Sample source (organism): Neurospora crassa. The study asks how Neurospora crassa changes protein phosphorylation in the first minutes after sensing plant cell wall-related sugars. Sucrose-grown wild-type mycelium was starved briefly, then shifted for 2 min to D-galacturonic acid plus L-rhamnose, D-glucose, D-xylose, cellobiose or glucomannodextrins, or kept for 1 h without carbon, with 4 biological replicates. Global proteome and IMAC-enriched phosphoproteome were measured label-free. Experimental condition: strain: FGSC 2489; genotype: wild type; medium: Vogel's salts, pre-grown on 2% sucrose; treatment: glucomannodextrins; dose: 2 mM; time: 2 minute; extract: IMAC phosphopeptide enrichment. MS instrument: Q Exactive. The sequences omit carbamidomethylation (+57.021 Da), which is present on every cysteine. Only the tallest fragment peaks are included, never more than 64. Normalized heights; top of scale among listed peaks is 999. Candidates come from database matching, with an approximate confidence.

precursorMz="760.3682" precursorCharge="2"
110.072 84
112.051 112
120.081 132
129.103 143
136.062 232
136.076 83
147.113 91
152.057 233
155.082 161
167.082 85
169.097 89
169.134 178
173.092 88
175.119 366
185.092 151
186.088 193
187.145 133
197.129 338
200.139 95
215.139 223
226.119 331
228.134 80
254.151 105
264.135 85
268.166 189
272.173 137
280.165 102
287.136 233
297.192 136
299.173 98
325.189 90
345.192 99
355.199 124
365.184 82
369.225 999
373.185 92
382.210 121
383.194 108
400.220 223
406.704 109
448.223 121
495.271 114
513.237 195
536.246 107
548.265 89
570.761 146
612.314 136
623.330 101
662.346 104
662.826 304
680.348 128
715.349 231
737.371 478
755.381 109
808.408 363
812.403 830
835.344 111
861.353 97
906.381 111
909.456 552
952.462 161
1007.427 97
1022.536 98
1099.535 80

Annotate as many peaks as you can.
175.119: y1
272.173: y2
369.225: y3
835.344: y9
906.381: y10
1007.427: y11
215.139: b2
400.220: b4
495.271: y5-H3PO4
623.330: y7-H3PO4
680.348: y8-H3PO4
737.371: y9-H3PO4
808.408: y10-H3PO4
1022.536: y12-H3PO4
197.129: b2-H2O
268.166: b3-H2O
382.210: b4-H2O
383.194: b4-NH3
187.145: a2
155.082: internal TA-H2O
173.092: internal TA
186.088: internal AN
200.139: internal NL-CO
228.134: internal NL
287.136: internal TAN
299.173: internal ANL

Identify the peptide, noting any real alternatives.
LTANLTAGGGAGS(+79.97)PPR
Estimated confidence: secure, 99%

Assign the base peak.
The signal at m/z 369.225 is annotated y3: the last 3 residues (PPR), charge 1+.